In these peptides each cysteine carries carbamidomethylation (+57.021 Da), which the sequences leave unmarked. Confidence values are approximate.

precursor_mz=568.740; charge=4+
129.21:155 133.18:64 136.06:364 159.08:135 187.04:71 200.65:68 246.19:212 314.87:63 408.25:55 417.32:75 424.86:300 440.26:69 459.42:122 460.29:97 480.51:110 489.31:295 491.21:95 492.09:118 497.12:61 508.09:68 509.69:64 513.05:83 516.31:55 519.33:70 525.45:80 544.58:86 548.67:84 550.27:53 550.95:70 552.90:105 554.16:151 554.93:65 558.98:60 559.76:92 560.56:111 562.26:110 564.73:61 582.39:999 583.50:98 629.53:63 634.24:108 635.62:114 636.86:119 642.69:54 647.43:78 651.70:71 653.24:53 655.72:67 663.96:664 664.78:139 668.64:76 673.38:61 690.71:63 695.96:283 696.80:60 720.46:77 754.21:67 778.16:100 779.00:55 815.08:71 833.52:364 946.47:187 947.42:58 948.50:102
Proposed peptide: DACENKDIYGEEGQGN(deam)CRR
Reliability: very likely
Next best: DACENKDIYGEEGQ(deam)GNCRR, long shot
Positional isomers that this scan does not fully resolve.
Molecular formula: C88H138N30O37S2
Calculated mass: 2270.9281 Da
Cleavages seen: 9 of 18
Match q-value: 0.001
Source protein: Uncharacterized protein (BK022_09030, A0A1S1P5I4)
Organism: Methylorubrum extorquens
Measured neutral mass: 2270.931 Da
Ion assignments (first sequence):
y10^2+ 582.39
y11^2+ 663.96
imm(Y) 136.06
y7^2+ 424.86
y8^2+ 489.31
y3^2+ 246.19
b8 946.47
y9^2+ 554.16
a2 159.08
y13^2+ 778.16
y3 491.21
y12^2+ 720.46
b7^2+ 417.32
b2 187.04
b8 iso1 947.42

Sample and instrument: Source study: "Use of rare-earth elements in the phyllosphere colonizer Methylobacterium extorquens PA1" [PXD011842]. Sample origin: Methylorubrum extorquens PA1. Cells lysed in 8 M urea by sonication, reduced with TCEP, alkylated with iodoacetamide, trypsin-digested, C18-desalted; nanoLC on a 50 cm EASY-Spray C18 column, Orbitrap Fusion DDA top-speed with HCD and ion-trap MS2. Experimental condition: strain: PA1; material: bacterial cells; setting: in planta (Arabidopsis thaliana phyllosphere). Digestion enzyme: trypsin. Precursors were fragmented using HCD; instrument: Orbitrap Fusion. MS2 resolution: low (0.5 m/z tolerance).